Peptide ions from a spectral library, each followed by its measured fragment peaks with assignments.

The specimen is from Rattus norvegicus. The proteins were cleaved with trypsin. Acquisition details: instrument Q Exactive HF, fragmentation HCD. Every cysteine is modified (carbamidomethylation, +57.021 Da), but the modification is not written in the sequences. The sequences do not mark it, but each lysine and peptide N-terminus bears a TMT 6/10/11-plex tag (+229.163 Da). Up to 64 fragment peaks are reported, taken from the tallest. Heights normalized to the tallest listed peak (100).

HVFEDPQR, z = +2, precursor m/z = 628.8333
400.231; 100 "y3"
857.437; 55 "b5"
230.171; 34 "intact tag"
175.119; 19 "y1"
367.229; 15 "b1"
466.297; 10 "b2"
263.193; 9
110.072; 7 "imm(H)"
248.180; 7
890.444; 6 "y7"
383.204; 6 "y3-NH3"
742.414; 6 "b4"
1099.531; 6
596.320; 5
276.166; 5
1027.496; 4
613.368; 4 "b3"
596.812; 4
597.305; 4
515.256; 4 "y4"
610.317; 4
178.054; 3
339.233; 3 "a1"
136.075; 3
176.160; 3
791.364; 3 "y6"
226.119; 3 "internal PQ"
158.093; 3 "y1-NH3"
856.434; 3
112.087; 3 "imm(R-NH3)"
382.222; 3 "y3-H2O"
250.017; 3
304.316; 3
743.404; 2
1098.531; 2
334.054; 2
318.079; 2
376.277; 2
210.026; 2
597.823; 2
601.297; 2
619.306; 2
598.340; 2
175.156; 2
304.283; 2
188.159; 2
575.279; 2
1082.533; 2 "b7"
564.997; 2
438.307; 2 "a2"
340.718; 2
173.149; 1
115.087; 1
429.225; 1 "b5(2+)"
570.348; 1
488.259; 1
555.841; 1
230.113; 1
303.173; 1 "y2"
186.154; 1
123.945; 1
ID confidence: 99%

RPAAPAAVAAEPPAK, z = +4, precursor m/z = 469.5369
563.344; 100
110.072; 91
234.124; 81
376.275; 77 "y1"
562.340; 72
676.428; 71
489.360; 38
230.171; 36 "intact tag"
216.969; 35
900.609; 35
262.119; 34
120.081; 33
544.368; 30 "y3"
517.820; 27 "b9(2+)"
782.359; 27
675.425; 25
670.438; 24
321.212; 23 "y4(2+)"
375.202; 18
482.301; 17 "b8(2+)"
653.315; 16
175.119; 15
432.764; 14 "b7(2+)"
102.055; 13 "imm(E)"
456.343; 13
505.314; 12
272.686; 12 "y3(2+)"
553.839; 11 "b10(2+) M+1"
471.313; 11
156.077; 11
617.857; 10 "b11(2+)"
248.181; 10
417.243; 10
136.076; 10
447.313; 10 "y2"
783.373; 10
553.337; 9 "b10(2+)"
404.246; 9
461.269; 9
641.419; 9 "y4"
833.475; 9
217.097; 9
313.713; 9
584.396; 9
524.275; 8
440.235; 8
461.764; 8
304.301; 8
545.365; 7
460.210; 7
413.254; 6
864.519; 6 "b7"
563.247; 6
175.086; 6
432.243; 6
433.277; 5
343.255; 5
270.120; 4
357.191; 4
158.093; 4
110.063; 4
375.274; 4
656.421; 4
715.284; 4
ID confidence: 99%

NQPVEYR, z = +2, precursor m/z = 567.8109
338.183; 100 "y2"
175.119; 69 "y1"
110.072; 66
797.437; 64 "b5"
230.170; 52 "intact tag"
472.272; 46 "b2"
978.477; 36
977.476; 35
248.182; 26
136.076; 25 "imm(Y)"
158.093; 25 "y1-NH3"
663.347; 25 "y5"
668.396; 24 "b4"
344.214; 23 "b1"
976.457; 23
765.417; 22
789.357; 20
547.304; 20
667.400; 19
731.395; 18
420.735; 18
559.301; 16 "p-NH3(2+)"
345.195; 16
321.157; 15 "y2-NH3"
376.274; 15
216.867; 14
112.087; 13 "imm(R-NH3)"
605.379; 13
218.596; 13
388.735; 13
836.452; 13
402.734; 12
652.320; 12
463.277; 11
769.444; 11 "a5"
547.641; 11
504.338; 11
358.266; 11
434.735; 9
550.268; 9
960.479; 9
218.572; 9
905.447; 8
469.302; 8
444.279; 8 "a2"
872.407; 8
791.397; 8
780.412; 8 "b5-NH3"
545.950; 7
446.250; 7
513.329; 7
815.395; 7
206.092; 7
558.271; 7
565.289; 6
564.795; 6
577.320; 6
975.419; 6
640.401; 6 "a4"
273.213; 6
564.299; 6
216.828; 6
338.228; 6
115.087; 5
ID confidence: 98%

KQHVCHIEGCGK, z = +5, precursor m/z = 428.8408
359.029; 100
433.298; 13 "y2"
341.018; 12
167.056; 11
376.276; 7 "y1"
110.072; 7 "imm(H)"
407.576; 6
149.045; 5
556.328; 5 "b5(2+)"
230.170; 5 "intact tag"
624.858; 4 "b6(2+)"
416.906; 4 "b6(3+)"
133.043; 4 "imm(C(cam))"
175.120; 3
225.043; 3
116.017; 2
248.182; 2
426.781; 2 "b3(2+)"
367.229; 2
516.623; 2 "b9(3+)"
476.310; 2 "b4(2+)"
102.055; 2 "imm(E)"
610.861; 2
342.997; 1
650.355; 1 "y4"
133.060; 1
288.202; 1
445.271; 1
522.297; 1
497.615; 1 "b8(3+)"
324.988; 1
593.330; 1 "y3"
454.601; 1 "b7(3+)"
ID confidence: 99%

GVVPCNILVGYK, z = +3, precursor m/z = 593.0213
485.332; 100 "b3"
596.362; 91 "y3"
602.372; 78
120.081; 78
376.276; 67 "y1"
677.384; 61
528.845; 59
856.456; 58 "b6"
639.339; 54
695.431; 54 "y4"
571.793; 35
752.422; 34
230.170; 31 "intact tag"
301.690; 30
808.515; 29 "y5"
851.490; 28
372.134; 26 "internal PCN"
540.268; 25
539.340; 24 "y2"
313.151; 23
505.319; 22
564.298; 20
386.260; 19 "b2"
295.140; 18
430.705; 18
263.140; 17
136.076; 16 "imm(Y)"
281.124; 15
585.389; 15
742.410; 15 "b5"
878.405; 14
969.537; 13 "b7"
517.243; 13
110.072; 13
641.927; 13
101.071; 13
383.226; 12
790.467; 12
703.421; 12
946.520; 12
933.511; 12
713.369; 12
426.236; 12
357.186; 11
133.043; 11 "imm(C(cam))"
630.333; 11
688.428; 11
270.638; 10
651.398; 10
977.477; 10
611.342; 10
102.055; 9
642.438; 8
859.487; 8
1096.569; 8
440.196; 8
185.165; 8
787.495; 8
167.081; 7
579.372; 7
185.092; 7
698.475; 7
428.732; 7
575.343; 6
ID confidence: 99%